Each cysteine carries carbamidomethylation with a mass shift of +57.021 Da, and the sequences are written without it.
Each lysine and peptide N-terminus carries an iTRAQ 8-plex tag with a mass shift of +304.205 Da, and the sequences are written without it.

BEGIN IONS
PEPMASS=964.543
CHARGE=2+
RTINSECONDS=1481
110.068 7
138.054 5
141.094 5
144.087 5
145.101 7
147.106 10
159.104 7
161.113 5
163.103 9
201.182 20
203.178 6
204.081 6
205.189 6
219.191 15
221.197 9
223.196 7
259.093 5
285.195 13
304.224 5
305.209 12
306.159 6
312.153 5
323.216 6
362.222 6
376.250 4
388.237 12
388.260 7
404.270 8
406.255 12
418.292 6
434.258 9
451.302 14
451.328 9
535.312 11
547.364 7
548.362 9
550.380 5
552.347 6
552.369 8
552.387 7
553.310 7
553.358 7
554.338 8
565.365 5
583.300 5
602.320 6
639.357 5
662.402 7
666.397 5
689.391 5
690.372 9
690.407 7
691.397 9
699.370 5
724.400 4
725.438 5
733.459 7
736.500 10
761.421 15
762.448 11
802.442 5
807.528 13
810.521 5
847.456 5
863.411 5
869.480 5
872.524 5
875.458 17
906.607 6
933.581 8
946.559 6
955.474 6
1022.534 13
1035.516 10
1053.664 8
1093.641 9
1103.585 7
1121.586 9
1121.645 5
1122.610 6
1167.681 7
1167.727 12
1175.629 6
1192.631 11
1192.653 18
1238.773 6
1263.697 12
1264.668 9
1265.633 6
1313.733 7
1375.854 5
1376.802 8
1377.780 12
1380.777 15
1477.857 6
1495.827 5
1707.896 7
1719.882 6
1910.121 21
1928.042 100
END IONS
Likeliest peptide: TFHANFVAAITK (confident)
Mods: only the fixed ones
Formula: C76[13C]14H142N22[15N]2O22
Calculated mass: 1927.1141 Da
Matched intensity: 20%
Bonds covered: 8 of 11
Interpreted peaks:
406.255	b1
535.312	b2-H2O
552.369	y2
662.402	a3
736.500	y4
761.421	b4
807.528	y5
875.458	b5
906.607	y6
1022.534	b6
1053.664	y7
1103.585	b7-H2O
1121.586	b7
1167.727	y8
1175.629	b8-NH3
1192.631	b8
1263.697	b9

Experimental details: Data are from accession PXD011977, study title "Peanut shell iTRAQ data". Sample origin: Arachis hypogaea. Sample conditions: run type: fraction series; material: shell; extract: high-pH reversed-phase peptide fraction; itraq channels: mixed treatment conditions. Protease used: trypsin. Instrument | TripleTOF 5600.